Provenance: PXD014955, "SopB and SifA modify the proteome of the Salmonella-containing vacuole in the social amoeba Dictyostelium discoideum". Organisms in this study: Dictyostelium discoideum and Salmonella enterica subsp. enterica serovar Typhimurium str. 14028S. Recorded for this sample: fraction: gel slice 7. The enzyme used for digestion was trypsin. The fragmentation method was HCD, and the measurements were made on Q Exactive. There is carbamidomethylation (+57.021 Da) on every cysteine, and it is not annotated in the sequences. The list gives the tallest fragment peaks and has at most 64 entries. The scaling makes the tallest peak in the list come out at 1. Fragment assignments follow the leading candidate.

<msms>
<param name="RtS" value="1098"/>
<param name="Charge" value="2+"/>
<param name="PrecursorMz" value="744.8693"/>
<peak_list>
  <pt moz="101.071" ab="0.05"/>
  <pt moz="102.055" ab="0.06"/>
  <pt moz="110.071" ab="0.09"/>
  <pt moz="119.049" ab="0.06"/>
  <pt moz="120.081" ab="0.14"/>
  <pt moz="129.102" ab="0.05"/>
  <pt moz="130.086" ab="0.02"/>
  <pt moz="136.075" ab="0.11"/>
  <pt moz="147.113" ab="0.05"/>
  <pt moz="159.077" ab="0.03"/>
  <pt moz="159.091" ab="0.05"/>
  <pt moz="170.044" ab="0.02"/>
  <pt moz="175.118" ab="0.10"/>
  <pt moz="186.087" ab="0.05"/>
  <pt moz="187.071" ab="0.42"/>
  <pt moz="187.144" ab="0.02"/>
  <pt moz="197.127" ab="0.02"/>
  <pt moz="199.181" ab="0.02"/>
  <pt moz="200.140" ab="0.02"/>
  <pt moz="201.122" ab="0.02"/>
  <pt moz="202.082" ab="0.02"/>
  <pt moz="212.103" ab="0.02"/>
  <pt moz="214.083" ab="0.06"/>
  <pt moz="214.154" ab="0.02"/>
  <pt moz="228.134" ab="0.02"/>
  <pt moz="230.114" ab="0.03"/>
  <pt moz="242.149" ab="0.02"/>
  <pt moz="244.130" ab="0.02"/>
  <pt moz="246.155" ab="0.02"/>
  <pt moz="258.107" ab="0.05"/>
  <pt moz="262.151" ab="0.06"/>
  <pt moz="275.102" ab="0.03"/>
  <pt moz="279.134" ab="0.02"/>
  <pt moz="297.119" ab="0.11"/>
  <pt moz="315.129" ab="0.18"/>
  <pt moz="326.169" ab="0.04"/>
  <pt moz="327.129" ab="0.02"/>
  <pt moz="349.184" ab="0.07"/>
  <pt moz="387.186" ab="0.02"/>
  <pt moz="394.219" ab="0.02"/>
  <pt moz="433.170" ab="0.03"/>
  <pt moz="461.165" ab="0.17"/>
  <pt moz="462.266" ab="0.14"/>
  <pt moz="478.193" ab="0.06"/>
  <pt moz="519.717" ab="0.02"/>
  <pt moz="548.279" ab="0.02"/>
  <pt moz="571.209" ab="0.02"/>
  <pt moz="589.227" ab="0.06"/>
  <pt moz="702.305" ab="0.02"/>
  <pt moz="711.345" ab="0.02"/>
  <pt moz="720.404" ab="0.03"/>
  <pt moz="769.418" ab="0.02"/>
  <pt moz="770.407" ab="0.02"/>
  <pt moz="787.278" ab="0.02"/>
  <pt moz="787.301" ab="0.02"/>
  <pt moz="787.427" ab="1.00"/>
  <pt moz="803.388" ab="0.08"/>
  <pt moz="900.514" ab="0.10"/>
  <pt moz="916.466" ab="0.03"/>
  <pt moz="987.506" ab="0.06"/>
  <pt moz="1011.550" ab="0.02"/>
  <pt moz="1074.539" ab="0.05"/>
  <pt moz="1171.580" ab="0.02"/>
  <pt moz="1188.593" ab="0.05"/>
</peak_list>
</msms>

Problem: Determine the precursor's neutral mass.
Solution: From (m/z − 1.00728) × 2 we get 1487.724 Da.

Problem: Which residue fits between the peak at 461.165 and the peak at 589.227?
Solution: The spacing comes out at 128.062. That corresponds to glutamine (Q), residue mass 128.059.

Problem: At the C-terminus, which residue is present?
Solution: R, arginine.

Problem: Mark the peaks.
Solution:
175.118 y1+
262.151 y2+
349.184 y3+
462.266 y4+
787.427 y7+
394.219 y7++
900.514 y8+
275.102 b2+
461.165 b4+
589.227 b5+
702.305 b6+
769.418 y7-H2O+
770.407 y7-NH3+
1011.550 y9-NH3+
571.209 b5-H2O+
433.170 a4+
159.077 int GE-CO
187.071 int GE
201.122 int IS
214.154 int QI-CO
230.114 int EQ-CO
242.149 int QI
258.107 int EQ
297.119 int GEQ-H2O
315.129 int GEQ
326.169 int PLD
478.193 int YGEQ
101.071 imm(Q)
102.055 imm(E)
136.075 imm(Y)

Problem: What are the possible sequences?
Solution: [Gln->pyro-Glu]-QYGEQIPLDISSR (0.99)

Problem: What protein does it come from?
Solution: NADP-dependent glyceraldehyde-3-phosphate dehydrogenase (DDB_G0270028, Q55CJ9, Dictyostelium discoideum), residues 129 to 141.

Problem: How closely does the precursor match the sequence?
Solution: The error is -1.1 ppm, given a calculated m/z of 744.8701.

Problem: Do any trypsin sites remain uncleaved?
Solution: Zero.

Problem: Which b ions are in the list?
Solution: b2, b4, b5 and b6.